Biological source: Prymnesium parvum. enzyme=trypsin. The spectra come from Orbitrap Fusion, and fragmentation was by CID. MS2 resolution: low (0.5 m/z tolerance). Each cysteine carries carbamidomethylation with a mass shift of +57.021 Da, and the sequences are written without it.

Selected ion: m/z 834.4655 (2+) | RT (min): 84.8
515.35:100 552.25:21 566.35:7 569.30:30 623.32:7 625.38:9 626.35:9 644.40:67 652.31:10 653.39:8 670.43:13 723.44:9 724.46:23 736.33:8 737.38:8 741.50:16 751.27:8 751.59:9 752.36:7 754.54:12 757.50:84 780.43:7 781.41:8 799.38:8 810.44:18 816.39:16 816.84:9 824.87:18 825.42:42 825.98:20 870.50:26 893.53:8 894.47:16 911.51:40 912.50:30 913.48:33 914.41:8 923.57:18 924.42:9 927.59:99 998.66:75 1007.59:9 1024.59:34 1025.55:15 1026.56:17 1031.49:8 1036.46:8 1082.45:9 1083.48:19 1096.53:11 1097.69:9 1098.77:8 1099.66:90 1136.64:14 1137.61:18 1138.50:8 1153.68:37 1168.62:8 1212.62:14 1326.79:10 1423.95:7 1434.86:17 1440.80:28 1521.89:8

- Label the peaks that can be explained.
  515.35 = y5; 644.40 = y6 +E; 757.50 = y7 +I; 870.50 = y8 +I; 927.59 = y9 +G; 998.66 = y10 +A; 1099.66 = y11 +T; 1212.62 = y12 +L; 1326.79 = y13 +N; 1440.80 = y14 +N; 569.30 = b5; 670.43 = b6 +T; 741.50 = b7 +A; 911.51 = b9 +GI; 1024.59 = b10 +I; 1153.68 = b11 +E; 1434.86 = b14 +PAL; 1521.89 = b15 +S; 626.35 = y6-H2O; 1423.95 = y14-NH3; 552.25 = b5-NH3; 652.31 = b6-H2O; 723.44 = b7-H2O; 724.46 = b7-NH3; 780.43 = b8-H2O; 781.41 = b8-NH3; 893.53 = b9-H2O; 894.47 = b9-NH3; 1007.59 = b10-NH3; 1136.64 = b11-NH3; 825.42 = p-H2O^2; 1025.55 = b10 isotope

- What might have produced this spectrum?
  VQNNLTAGIIEPALSK
Confidence: almost certain, 99%
Lower-ranked matches: none

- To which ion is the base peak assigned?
  The ion at m/z 515.35 is y5, corresponding to the last 5 residues (PALSK), charge 1+.

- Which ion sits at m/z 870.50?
  m/z 870.50 = y8; the last 8 residues (IIEPALSK), charge 1+.

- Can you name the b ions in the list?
  b5, b6, b7, b9, b10, b11, b14 and b15.

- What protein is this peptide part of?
  T-complex protein 1 subunit alpha (AB1Y20_007329, A0AB34IV01), residues 499 to 514.